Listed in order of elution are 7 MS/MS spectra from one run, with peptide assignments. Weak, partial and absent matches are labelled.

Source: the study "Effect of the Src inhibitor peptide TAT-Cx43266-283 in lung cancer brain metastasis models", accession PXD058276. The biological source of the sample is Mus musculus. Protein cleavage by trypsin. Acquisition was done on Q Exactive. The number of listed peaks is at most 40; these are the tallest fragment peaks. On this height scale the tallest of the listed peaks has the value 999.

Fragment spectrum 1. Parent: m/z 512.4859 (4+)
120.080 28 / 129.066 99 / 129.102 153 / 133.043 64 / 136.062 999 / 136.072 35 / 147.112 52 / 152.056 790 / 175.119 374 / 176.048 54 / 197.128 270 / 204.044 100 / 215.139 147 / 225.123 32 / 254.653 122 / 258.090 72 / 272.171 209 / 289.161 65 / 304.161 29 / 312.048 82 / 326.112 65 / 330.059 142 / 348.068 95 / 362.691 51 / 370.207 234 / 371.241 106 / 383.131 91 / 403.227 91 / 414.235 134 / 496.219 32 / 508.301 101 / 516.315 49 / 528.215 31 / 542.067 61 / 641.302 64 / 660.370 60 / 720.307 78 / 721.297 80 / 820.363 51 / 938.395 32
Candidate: EIQNGTLRES[+79.9663]DSEHVPR
Assignment confidence: 65%
Runners-up: EIQNGT[+79.9663]LRESDSEHVPR, 20%; another sequence or form, 15%
Positional isomers that this scan does not fully resolve.
Observed mass: 2045.914 Da
Matched peaks (top candidate):
175.119: y_1+
215.139: a_2+
225.123: b_2-H2O+
254.653: y_4++
272.171: y_2+
362.691: y_6++
371.241: y_3+
508.301: y_4+

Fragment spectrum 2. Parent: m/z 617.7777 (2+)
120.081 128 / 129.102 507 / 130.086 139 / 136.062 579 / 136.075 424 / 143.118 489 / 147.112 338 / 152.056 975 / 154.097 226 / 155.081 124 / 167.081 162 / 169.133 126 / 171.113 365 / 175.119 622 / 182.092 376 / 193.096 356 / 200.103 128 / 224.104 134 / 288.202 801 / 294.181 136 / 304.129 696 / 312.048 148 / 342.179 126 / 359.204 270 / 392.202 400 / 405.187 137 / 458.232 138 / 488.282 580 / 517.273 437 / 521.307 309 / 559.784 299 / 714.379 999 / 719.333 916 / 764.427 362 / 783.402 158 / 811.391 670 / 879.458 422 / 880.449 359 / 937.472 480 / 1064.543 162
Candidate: QAGPS[+79.9663]PEAELR
Assignment confidence: 99%
Observed mass: 1233.541 Da
Matched peaks:
175.119: y_1+
182.092: b_2-H2O+
200.103: b_2+
288.202: y_2+
392.202: y_7-H3PO4++
488.282: y_4+
714.379: y_6+
783.402: y_7-H3PO4+
880.449: y_8-H3PO4+
937.472: y_9-H3PO4+

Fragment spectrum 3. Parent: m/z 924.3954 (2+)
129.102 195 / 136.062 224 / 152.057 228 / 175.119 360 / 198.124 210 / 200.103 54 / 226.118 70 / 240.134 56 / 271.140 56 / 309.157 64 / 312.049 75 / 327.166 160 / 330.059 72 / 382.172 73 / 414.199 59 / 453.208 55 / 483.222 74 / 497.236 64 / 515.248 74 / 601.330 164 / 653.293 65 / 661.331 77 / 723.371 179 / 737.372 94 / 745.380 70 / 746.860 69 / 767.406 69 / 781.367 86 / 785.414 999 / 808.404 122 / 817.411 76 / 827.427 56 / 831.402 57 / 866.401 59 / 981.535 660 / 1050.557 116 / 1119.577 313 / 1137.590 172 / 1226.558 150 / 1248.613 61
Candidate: TSS[+79.9663]KESS[+79.9663]PVPSPTLDR
Assignment confidence: 80%
Runners-up: T[+79.9663]SSKESS[+79.9663]PVPSPTLDR, 5%; TS[+79.9663]SKESS[+79.9663]PVPSPTLDR, 5%; TSS[+79.9663]KES[+79.9663]SPVPSPTLDR, 5%
Positional isomers that this scan does not fully resolve.
Observed mass: 1846.776 Da
Matched peaks (top candidate):
175.119: y_1+
515.248: b_5-H3PO4+
601.330: y_5+
746.860: y_13++
767.406: y_7-H2O+
781.367: y_14-H3PO4++
785.414: y_7+
981.535: y_9+
1050.557: y_10-H3PO4+
1137.590: y_11-H3PO4+

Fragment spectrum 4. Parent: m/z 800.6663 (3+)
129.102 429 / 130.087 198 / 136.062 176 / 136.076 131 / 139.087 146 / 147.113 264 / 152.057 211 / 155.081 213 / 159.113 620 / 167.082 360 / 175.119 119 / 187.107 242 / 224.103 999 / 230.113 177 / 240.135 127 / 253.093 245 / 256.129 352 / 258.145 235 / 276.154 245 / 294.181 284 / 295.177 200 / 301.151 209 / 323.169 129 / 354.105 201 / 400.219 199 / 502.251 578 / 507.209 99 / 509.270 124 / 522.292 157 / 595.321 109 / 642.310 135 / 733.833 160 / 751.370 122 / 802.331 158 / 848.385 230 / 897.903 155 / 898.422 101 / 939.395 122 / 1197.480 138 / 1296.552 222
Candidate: SVS[+79.9663]PGVTQAVVEEHC[+57.0215]AS[+79.9663]PEEK
Assignment confidence: 98%
Observed mass: 2398.977 Da
Matched peaks:
129.102: y_1-H2O+
130.087: y_1-NH3+
147.113: y_1+
155.081: internal PG
159.113: a_2+
187.107: b_2+
230.113: internal TQ
256.129: b_3-H3PO4+
258.145: y_2-H2O+
276.154: y_2+
301.151: internal TQA
354.105: b_3+
400.219: internal VTQA
502.251: y_4+
509.270: b_6-H3PO4+
642.310: y_6-H3PO4+
733.833: y_13-H3PO4++
802.331: y_7-H3PO4+
848.385: y_15-H3PO4++
939.395: y_8-H3PO4+
1197.480: y_10-H3PO4+
1296.552: y_11-H3PO4+

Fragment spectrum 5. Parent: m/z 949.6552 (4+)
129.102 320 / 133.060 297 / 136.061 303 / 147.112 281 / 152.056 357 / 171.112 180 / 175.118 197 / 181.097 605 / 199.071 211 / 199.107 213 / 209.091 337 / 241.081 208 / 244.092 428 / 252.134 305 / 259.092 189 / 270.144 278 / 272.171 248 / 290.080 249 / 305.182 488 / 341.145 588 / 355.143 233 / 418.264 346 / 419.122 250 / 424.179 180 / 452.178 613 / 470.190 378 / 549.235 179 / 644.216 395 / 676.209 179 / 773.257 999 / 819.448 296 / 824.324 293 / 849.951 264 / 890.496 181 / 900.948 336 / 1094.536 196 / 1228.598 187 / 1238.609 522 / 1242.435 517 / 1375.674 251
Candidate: EPDQPPC[+57.0215]C[+57.0215]EEPTAMC[+57.0215]QS[+79.9663]PILHSSSSASSNILSAK
Assignment confidence: 80%
Runners-up: EPDQPPC[+57.0215]C[+57.0215]EEPT[+79.9663]AMC[+57.0215]QSPILHSSSSASSNILSAK, 10%
Positional isomers that this scan does not fully resolve.
Observed mass: 3794.592 Da
Matched peaks (top candidate):
129.102: y_1-H2O+
147.112: y_1+
199.107: a_2+
209.091: b_2-H2O+
241.081: internal EE-H2O
244.092: internal DQ
252.134: internal PTA-H2O
259.092: internal EE
270.144: internal PTA
290.080: internal C[+57.0215]E
305.182: y_3+
341.145: internal PDQ
355.143: internal PPC[+57.0215]
418.264: y_4+
419.122: internal C[+57.0215]EE
452.178: b_4-H2O+
470.190: b_4+
549.235: b_5-H2O+
644.216: internal PPC[+57.0215]C[+57.0215]E
676.209: internal PC[+57.0215]C[+57.0215]EE
773.257: internal PPC[+57.0215]C[+57.0215]EE
819.448: y_8+
824.324: b_7+
849.951: y_17++
890.496: y_9+
1228.598: y_24-H3PO4++
1238.609: y_13+
1242.435: b_10+
1375.674: y_14+

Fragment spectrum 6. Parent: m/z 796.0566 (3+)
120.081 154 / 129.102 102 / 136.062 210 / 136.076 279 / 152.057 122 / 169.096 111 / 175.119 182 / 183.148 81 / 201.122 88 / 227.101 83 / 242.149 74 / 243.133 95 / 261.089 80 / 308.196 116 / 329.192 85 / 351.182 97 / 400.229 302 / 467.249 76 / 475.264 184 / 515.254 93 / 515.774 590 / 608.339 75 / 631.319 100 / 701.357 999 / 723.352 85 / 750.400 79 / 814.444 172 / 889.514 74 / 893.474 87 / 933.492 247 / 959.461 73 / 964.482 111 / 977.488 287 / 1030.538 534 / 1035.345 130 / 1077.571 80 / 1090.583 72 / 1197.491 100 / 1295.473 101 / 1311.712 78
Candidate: GDGGT[+79.9663]PPIGTAAPALPPLAHDAPGR
Assignment confidence: 80%
Runners-up: GDGGTPPIGT[+79.9663]AAPALPPLAHDAPGR, 10%
Positional isomers that this scan does not fully resolve.
Observed mass: 2385.148 Da
Matched peaks (top candidate):
175.119: y_1+
308.196: internal PPI
329.192: y_3+
400.229: y_4+
467.249: y_9++
515.254: y_5+
515.774: y_10++
631.319: internal PPLAHD
723.352: y_7+
933.492: y_9+
1030.538: y_10+
1311.712: y_13+

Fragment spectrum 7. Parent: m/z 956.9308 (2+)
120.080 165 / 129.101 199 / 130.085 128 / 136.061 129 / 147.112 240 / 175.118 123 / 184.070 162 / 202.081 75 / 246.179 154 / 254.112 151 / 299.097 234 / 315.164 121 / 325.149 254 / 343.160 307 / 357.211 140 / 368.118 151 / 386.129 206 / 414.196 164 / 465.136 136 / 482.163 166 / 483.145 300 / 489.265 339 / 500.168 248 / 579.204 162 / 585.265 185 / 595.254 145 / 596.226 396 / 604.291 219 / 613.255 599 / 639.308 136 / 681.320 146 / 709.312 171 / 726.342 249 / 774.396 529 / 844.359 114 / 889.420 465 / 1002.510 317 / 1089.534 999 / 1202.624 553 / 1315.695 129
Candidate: NSDS[+79.9663]NLLSLDGLDNEVK
Assignment confidence: 85%
Runners-up: NS[+79.9663]DSNLLSLDGLDNEVK, 15%
Positional isomers that this scan does not fully resolve.
Observed mass: 1911.847 Da
Matched peaks (top candidate):
129.101: y_1-H2O+
130.085: y_1-NH3+
147.112: y_1+
184.070: b_2-H2O+
202.081: b_2+
246.179: y_2+
299.097: b_3-H2O+
343.160: internal LDN
357.211: y_3-H2O+
386.129: b_4-H3PO4+
489.265: y_4+
500.168: b_5-H3PO4+
604.291: y_5+
613.255: b_6-H3PO4+
726.342: b_7-H3PO4+
774.396: y_7+
889.420: y_8+
1002.510: y_9+
1089.534: y_10+
1202.624: y_11+
1315.695: y_12+